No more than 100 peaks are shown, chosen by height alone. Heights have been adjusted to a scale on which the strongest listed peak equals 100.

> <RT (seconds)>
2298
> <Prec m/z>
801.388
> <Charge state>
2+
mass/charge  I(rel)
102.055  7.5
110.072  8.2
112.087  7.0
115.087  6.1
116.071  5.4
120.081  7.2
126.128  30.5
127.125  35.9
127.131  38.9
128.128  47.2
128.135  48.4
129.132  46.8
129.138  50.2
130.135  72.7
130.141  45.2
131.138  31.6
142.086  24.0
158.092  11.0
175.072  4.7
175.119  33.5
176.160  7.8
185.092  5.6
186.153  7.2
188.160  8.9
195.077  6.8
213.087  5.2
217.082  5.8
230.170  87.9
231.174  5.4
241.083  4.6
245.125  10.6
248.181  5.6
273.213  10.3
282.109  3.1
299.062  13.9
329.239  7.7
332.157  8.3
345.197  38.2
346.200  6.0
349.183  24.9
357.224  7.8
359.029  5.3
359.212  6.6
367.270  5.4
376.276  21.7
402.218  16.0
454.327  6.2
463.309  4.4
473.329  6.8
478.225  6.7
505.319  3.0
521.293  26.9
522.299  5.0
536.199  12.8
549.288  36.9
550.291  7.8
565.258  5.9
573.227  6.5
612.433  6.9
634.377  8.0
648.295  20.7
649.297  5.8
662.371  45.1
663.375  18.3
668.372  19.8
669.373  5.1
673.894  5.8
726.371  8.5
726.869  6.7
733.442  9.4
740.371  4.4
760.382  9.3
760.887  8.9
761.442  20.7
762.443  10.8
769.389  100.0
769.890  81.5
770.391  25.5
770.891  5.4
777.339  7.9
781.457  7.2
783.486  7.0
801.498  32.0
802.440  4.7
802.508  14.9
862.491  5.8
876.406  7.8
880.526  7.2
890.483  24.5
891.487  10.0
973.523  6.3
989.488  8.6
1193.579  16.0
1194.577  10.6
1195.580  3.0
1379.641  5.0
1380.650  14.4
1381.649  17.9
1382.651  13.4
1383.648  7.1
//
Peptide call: (tmt)-DGFLVEM(ox)SESSR, probability 99%
Modified residues: a TMT 6/10/11-plex tag on the N-terminus and oxidation on M7
Formula: C64[13C]4H109N16[15N]O25S
Monoisotopic mass: 1600.7606 Da
Bond coverage: 10 of 11
Protein: Active breakpoint cluster region-related protein (Abr, Q5SSL4)
Organism: Mus musculus
Assigned peaks: 102.06 = imm E | 112.09 = imm R-NH3 | 120.08 = imm F | 126.13 = tag reporter | 127.13 = tag reporter | 127.13 = tag reporter | 128.13 = tag reporter | 128.14 = tag reporter | 129.13 = tag reporter | 129.14 = tag reporter | 130.14 = tag reporter | 130.14 = tag reporter | 131.14 = tag reporter | 158.09 = y1-NH3 | 175.12 = y1 | 230.17 = intact tag | 231.17 = intact tag M+1 | 245.13 = y2-NH3 | 332.16 = y3-NH3 | 345.20 = b1 | 346.20 = b1 M+1 | 349.18 = y3 | 402.22 = b2 | 478.23 = y4 | 521.29 = a3 | 522.30 = a3 M+1 | 549.29 = b3 | 550.29 = b3 M+1 | 565.26 = y5 | 634.38 = a4 | 648.30 = y6-CH4SO | 649.30 = y6-CH4SO M+1 | 662.37 = b4 | 663.38 = b4 M+1 | 733.44 = a5 | 761.44 = b5 | 762.44 = b5 M+1 | 769.39 = parent-CH4SO 2+ | 769.89 = parent-CH4SO 2+ M+1 | 770.39 = parent-CH4SO 2+ M+2 | 770.89 = parent-CH4SO 2+ M+3 | 777.34 = y7-CH4SO | 862.49 = a6 | 876.41 = y8-CH4SO | 890.48 = b6 | 891.49 = b6 M+1 | 973.52 = b7-CH4SO | 989.49 = y9-CH4SO | 1193.58 = y11-CH4SO | 1194.58 = y11-CH4SO M+1 | 1195.58 = y11-CH4SO M+2

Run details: Organism(s): Mus musculus. Protease used: trypsin. Instrument: Q Exactive, HCD.